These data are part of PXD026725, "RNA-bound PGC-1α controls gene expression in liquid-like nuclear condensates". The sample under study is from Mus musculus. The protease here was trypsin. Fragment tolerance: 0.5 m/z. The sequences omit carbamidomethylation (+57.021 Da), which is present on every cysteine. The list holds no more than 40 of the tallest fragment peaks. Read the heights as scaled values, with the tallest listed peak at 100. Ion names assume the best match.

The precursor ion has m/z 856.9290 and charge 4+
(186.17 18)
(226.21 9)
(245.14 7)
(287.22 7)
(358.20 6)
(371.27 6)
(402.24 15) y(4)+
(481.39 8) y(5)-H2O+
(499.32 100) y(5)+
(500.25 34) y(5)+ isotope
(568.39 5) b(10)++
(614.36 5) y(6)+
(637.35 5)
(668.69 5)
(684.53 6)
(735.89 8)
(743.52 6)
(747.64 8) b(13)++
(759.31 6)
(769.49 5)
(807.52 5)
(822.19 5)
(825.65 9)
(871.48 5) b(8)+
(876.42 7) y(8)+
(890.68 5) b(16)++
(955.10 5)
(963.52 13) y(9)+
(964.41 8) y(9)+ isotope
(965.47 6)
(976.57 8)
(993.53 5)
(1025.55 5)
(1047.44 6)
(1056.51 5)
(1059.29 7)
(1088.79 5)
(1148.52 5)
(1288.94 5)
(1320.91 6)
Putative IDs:
  TGKPM[+15.9949]INLYTDKDTGKPKGEATVSFDDPPSAK - 90%
Modifications: oxidation on M5
Chemical formula: C149H238N38O52S
Monoisotopic mass: 3423.6868 Da
Bonds covered: 9 of 31
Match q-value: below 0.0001
Protein: TAF15 RNA polymerase II, TATA box binding protein (TBP)-associated factor (Taf15, Q8BQ46)
Location: 264-295
Species: Mus musculus
Observed mass: 3423.687 Da